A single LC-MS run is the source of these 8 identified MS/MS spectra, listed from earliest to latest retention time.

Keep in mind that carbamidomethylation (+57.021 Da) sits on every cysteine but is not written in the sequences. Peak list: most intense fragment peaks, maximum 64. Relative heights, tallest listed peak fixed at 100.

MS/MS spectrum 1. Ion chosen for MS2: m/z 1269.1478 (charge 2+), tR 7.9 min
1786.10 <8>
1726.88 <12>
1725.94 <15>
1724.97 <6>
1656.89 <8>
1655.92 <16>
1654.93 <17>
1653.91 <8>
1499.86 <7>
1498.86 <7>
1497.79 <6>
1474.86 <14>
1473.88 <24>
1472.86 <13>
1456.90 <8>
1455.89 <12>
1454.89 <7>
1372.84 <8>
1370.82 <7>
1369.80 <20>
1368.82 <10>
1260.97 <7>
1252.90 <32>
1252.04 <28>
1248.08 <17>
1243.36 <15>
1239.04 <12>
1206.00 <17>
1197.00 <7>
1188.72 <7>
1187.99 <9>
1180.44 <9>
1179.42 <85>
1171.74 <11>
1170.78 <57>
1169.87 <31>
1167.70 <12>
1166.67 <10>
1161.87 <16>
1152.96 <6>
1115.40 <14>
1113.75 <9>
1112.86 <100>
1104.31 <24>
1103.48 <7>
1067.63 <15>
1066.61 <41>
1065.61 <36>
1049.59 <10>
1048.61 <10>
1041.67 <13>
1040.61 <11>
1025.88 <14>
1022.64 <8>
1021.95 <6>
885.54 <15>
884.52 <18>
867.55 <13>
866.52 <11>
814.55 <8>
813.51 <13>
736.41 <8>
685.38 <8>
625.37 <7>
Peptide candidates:
1. KADSSPVKAGVETTTPSKQSNNKY (confidence 90%)
Theoretical neutral mass: 2536.2769 Da
Precursor mass error: +1.6 ppm
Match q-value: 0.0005
Neutral mass: 2536.281 Da
Order taken from the database: K1-V7, G10-V11, P16-Q19, S20-Y24
Peak assignments:
y9	1065.61
y22^2 or b12	1169.87
b9	884.52
b9-17	867.55
b8	813.51
b15	1472.86
b15-17	1455.89
b11	1040.61
b9-18	866.52
y12	1368.82
y10	1166.67
b11-18	1022.64
b8+i	814.55
y15	1653.91
y6-17	736.41
b7	685.38
b15-17+i	1456.90
y13+i	1498.86
y5	625.37
b15-18	1454.89
y16	1724.97
y13	1497.79

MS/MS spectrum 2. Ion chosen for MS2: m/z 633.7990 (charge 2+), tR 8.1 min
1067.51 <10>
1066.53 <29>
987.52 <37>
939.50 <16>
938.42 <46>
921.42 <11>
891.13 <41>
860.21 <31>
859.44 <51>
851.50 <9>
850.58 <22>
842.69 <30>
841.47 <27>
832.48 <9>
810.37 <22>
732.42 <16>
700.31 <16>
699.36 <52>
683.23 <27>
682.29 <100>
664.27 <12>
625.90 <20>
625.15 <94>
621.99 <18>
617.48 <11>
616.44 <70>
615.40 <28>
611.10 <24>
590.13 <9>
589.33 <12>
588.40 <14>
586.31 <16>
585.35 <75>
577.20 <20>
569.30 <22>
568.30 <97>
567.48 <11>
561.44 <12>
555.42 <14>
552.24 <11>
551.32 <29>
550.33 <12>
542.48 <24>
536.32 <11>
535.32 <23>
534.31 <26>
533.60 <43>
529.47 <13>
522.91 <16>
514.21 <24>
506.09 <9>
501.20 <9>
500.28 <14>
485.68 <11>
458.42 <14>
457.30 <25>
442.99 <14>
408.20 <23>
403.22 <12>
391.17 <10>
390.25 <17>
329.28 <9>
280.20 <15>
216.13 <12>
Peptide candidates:
1. ISKQQNCQGGF (confidence 99%)
Theoretical neutral mass: 1265.5823 Da
Precursor mass error: +0.9 ppm
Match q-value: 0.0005
From protein: Alpha-2-macroglobulin (A2M, Q7SIH1)
Position in protein: 1275-1285
Neutral mass: 1265.583 Da
Order taken from the database: I1-S2, G9-F11
Peak assignments:
y6	682.29
y5	568.30
parent-18^2	625.15
b5	585.35
b6	699.36
b7	859.44
y8	938.42
y9^2	533.60
b8	987.52
y9	1066.53
y6+i	683.23
b7-18	841.47
b4	457.30
y4	408.20
y5+i	569.30
y7	810.37
y4-18	390.25
b5+i	586.31
b6+i	700.31
y8+i	939.50
y3	280.20
y8-17	921.42
y9+i	1067.51
b3	329.28

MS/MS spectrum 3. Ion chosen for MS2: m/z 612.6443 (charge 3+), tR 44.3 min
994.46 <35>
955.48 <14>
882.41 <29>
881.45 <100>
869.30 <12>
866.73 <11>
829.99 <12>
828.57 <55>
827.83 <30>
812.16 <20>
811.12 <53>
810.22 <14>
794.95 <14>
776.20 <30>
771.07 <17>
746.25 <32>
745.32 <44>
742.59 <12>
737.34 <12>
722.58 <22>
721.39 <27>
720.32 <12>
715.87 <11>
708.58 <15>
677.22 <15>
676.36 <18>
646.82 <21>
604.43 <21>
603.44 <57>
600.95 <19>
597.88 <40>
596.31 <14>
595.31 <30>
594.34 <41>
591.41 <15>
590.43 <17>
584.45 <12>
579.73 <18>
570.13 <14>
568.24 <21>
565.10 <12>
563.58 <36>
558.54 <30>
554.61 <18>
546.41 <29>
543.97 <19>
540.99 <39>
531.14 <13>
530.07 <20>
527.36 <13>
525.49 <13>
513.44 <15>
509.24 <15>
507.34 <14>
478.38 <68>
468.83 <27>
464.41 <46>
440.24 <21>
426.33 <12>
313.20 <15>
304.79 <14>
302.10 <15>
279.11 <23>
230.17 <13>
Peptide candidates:
1. VNERVM(+15.99)PICLPSKNY (confidence 99%)
Theoretical neutral mass: 1834.9070 Da
Precursor mass error: +2.2 ppm
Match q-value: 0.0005
From protein: Haptoglobin-related protein (HPR, P00739)
Position in protein: 200-214
Neutral mass: 1834.911 Da
Order taken from the database: V1-M6, P11-K13
Peak assignments:
y7	881.45
b8^2	478.38
b6	745.32
y8	994.46
b9^2	558.54
b14^2	827.83
y9^2	546.41
y7+i	882.41
y6	721.39
y2-17	279.11
b13^2	771.07
y5^2	304.79
b8	955.48

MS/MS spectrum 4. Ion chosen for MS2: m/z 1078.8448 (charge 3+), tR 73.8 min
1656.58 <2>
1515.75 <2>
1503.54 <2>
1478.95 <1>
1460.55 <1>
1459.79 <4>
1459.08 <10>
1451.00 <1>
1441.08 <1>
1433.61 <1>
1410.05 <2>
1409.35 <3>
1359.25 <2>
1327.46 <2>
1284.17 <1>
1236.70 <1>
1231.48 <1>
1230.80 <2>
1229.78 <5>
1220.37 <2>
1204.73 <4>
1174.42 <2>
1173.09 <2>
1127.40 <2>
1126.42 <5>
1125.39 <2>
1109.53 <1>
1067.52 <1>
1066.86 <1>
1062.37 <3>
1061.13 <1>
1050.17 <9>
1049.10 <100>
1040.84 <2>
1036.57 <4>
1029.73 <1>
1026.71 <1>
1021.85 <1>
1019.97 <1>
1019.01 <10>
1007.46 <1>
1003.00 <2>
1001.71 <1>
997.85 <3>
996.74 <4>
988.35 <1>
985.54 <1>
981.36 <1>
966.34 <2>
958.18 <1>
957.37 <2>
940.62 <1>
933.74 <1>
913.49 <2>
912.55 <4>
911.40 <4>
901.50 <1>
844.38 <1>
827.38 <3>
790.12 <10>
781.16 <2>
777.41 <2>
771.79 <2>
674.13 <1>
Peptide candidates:
1. TQPPSASGTPGQRVTISCSGSSSNIGSNTVNW (confidence 90%)
Theoretical neutral mass: 3233.5007 Da
Precursor mass error: +3.7 ppm
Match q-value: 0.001
From protein: Immunoglobulin lambda variable 1-44 (IGLV1-44, P01699)
Position in protein: 24-55
Neutral mass: 3233.513 Da
Order taken from the database: T1-A6, S7-T9, P10-I16, S17-I25, G26-T29, N31-W32
Peak assignments:
b16^2	790.12
b30^2	1459.08
b25^2	1229.78
y23^2	1204.73
b29^2	1409.35
b9	827.38
y26^2	1327.46
y7	777.41

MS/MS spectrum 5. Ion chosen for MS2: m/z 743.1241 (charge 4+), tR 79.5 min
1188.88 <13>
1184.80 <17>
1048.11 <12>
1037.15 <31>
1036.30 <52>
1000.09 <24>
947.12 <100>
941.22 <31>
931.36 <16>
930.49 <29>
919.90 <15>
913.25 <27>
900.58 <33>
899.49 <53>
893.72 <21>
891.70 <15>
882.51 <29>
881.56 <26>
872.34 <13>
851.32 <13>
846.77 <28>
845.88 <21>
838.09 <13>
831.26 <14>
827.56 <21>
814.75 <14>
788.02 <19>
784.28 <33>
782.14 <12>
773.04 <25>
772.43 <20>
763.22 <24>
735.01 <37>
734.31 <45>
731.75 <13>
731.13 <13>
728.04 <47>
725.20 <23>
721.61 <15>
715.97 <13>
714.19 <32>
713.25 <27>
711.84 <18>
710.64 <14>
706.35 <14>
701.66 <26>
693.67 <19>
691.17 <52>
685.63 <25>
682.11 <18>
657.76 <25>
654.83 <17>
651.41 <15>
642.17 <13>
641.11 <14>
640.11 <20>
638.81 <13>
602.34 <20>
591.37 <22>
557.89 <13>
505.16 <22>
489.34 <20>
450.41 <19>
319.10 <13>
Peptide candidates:
1. KHLIVTPSGCGEQNM(+15.99)IGMTPTVIAVHY (confidence 95%)
Theoretical neutral mass: 2968.4609 Da
Precursor mass error: +2.1 ppm
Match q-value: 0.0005
From protein: Complement C3 (C3, P01024)
Position in protein: 1001-1027
Neutral mass: 2968.467 Da
Order taken from the database: K1-V5, T6-E12, M15-I16, M18-T19, P20-V22, A24-V25, H26-Y27
Peak assignments:
y8	899.49
b19^3	691.17
b19^2	1036.30
y8+i	900.58
y8-18	881.56
y13^2	725.20
b5	591.37
y15^2	845.88
y5	602.34
y4	489.34
b7-17	772.43
y8^2	450.41
b22^2	1184.80
b17^2	919.90
b16^2	891.70
y2	319.10
y14^2	782.14

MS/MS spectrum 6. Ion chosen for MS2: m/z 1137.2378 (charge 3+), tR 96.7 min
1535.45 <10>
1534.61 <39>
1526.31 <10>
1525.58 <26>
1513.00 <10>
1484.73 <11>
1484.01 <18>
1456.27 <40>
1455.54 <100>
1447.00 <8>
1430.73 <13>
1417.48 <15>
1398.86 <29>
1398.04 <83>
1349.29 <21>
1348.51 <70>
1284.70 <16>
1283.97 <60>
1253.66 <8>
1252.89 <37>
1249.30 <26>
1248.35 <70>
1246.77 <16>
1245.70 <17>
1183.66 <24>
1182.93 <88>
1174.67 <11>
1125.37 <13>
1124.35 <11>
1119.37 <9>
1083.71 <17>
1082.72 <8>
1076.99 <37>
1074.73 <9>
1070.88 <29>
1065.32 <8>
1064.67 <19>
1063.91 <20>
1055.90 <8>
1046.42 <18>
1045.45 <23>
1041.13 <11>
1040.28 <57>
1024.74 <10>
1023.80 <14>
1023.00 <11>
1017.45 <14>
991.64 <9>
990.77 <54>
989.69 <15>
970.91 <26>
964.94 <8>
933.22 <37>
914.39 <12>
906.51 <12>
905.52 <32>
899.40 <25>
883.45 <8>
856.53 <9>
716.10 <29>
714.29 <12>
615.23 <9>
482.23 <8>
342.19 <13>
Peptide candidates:
1. AFTQKTIDRLAGKPTHINVSVVM(+15.99)AEADGTCY (confidence 90%)
Theoretical neutral mass: 3408.6806 Da
Precursor mass error: +3.2 ppm
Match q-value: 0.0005
From protein: Immunoglobulin alpha-2 heavy chain (P0DOX2)
Position in protein: 425-455
Neutral mass: 3408.692 Da
Order taken from the database: A1-D8, R9-L10, G12-K13, P14-H16, I17-N18, V19-A26
Peak assignments:
b27^2	1455.54
b26^2	1398.04
y18^2	990.77
b29^2	1534.61
b30^3	1076.99
y23^2	1252.89
b8	905.52
b13^2	716.10
b11	1245.70
b12-18	1284.70
b11+i	1246.77
y13	1417.48
b29^3	1023.80
y2	342.19
b13	1430.73
b8+i	906.51
b10	1174.67
b28^2	1484.73
y5	615.23
y4-18	482.23
b27-18^2	1447.00
b16^2	883.45

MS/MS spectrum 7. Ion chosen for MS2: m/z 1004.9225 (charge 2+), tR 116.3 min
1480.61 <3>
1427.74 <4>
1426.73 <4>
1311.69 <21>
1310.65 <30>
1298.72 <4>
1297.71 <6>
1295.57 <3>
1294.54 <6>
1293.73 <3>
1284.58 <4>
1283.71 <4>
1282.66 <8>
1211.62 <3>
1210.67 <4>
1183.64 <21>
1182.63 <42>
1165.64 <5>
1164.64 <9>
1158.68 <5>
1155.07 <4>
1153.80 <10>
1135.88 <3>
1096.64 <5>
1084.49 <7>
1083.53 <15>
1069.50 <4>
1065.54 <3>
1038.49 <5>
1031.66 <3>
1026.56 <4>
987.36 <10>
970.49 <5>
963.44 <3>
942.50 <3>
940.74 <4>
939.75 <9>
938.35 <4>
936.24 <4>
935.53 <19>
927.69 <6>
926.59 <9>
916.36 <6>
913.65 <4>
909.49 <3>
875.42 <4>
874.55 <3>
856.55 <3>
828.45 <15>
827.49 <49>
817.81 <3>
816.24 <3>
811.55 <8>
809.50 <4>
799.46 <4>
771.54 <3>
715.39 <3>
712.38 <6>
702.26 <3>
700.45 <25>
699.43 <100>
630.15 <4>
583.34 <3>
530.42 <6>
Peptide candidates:
1. AEALCGLCGNFNGDPADDL (confidence 90%)
Theoretical neutral mass: 2007.8302 Da
Precursor mass error: +0.1 ppm
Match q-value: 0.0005
From protein: IgGFc-binding protein (FCGBP, Q9Y6R7)
Position in protein: 996-1014
Neutral mass: 2007.830 Da
Order taken from the database: A1-L7, G9-N10, G13-L19
Peak assignments:
y12	1294.54
b8	875.42
y12+i	1295.57
y9	963.44
y8	816.24
b7	715.39
y7	702.26

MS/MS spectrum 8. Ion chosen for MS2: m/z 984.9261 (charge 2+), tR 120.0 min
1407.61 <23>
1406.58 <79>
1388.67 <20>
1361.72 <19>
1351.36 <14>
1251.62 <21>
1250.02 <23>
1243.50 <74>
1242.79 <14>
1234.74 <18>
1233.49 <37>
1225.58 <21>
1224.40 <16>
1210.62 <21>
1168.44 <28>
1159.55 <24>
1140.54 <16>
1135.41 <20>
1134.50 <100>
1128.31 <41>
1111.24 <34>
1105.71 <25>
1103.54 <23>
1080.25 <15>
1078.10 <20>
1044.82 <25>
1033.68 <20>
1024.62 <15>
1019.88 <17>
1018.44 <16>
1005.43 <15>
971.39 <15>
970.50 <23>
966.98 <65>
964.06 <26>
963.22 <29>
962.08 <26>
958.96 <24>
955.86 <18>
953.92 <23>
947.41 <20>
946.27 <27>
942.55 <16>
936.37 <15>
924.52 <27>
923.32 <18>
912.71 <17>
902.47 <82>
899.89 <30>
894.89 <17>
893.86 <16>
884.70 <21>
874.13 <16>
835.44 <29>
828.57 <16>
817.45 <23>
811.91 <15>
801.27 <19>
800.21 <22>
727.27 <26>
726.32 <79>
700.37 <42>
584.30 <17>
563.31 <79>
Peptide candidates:
1. TCASSTGAVTSGYYPNWF (confidence 90%)
Theoretical neutral mass: 1967.8360 Da
Precursor mass error: +0.8 ppm
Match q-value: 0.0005
From protein: Immunoglobulin lambda variable 7-43 (IGLV7-43, P04211)
Position in protein: 40-57
Neutral mass: 1967.838 Da
Order taken from the database: T1-T6, G7-A8, G12-Y13, P15-F18
Peak assignments:
y9	1134.50
y5	726.32
b14	1406.58
y4	563.31
b13	1243.50
y10	1233.49
b9	835.44
y7	946.27
y5+i	727.27
b14+i	1407.61
b13-18	1225.58
y9+i	1135.41
y7+i	947.41
y12	1361.72
b10	936.37
b11-18	1005.43

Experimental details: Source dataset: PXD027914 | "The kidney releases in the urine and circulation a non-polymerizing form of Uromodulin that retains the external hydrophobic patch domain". The biological material was derived from Homo sapiens. Sample conditions: method: Orbitrap Fusion Lumos, chymotrypsin digest, CID. The peptides come from proteins digested with chymotrypsin. The technique used to fragment the peptides was CID. The fragment scans are low resolution (about ±0.5 m/z).